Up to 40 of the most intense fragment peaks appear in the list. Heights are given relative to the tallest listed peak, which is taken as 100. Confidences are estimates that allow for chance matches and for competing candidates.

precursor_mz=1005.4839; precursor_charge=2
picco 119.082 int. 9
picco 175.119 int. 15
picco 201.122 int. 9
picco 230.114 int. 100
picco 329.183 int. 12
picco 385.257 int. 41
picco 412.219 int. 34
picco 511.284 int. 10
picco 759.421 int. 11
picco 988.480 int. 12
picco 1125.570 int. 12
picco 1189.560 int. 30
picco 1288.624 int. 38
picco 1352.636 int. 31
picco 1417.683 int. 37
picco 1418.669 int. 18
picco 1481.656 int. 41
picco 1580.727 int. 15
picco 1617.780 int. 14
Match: TQVTVEYSNDNGAM[Oxidation]VPIR (prob. 0.99)
Mods: oxidation on M14
Elemental formula: C84H136N24O31S
Precursor error: +0.4 ppm
Share of listed intensity explained: 87%
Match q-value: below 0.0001
Observed mass: 2008.953 Da
Explained peaks: y1 = 175.119, y3 = 385.257, y7 = 759.421, y9 = 988.480, y11 = 1189.560, y12 = 1352.636, y13 = 1481.656, y14 = 1580.727, b2 = 230.114, b3 = 329.183, y11-64 = 1125.570, y12-64 = 1288.624, y15-64 = 1617.780, b4-18 = 412.219, b5-18 = 511.284, VT internal = 201.122

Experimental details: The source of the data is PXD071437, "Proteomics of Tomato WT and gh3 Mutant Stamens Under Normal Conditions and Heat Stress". organism=Solanum lycopersicum. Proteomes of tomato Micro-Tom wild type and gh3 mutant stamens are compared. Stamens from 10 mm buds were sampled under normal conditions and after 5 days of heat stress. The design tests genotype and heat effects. Sample conditions: strain: Micro-Tom; material: stamens from 10 mm floral buds. The peptides result from digestion with trypsin. Mass spectrometer used: Q Exactive.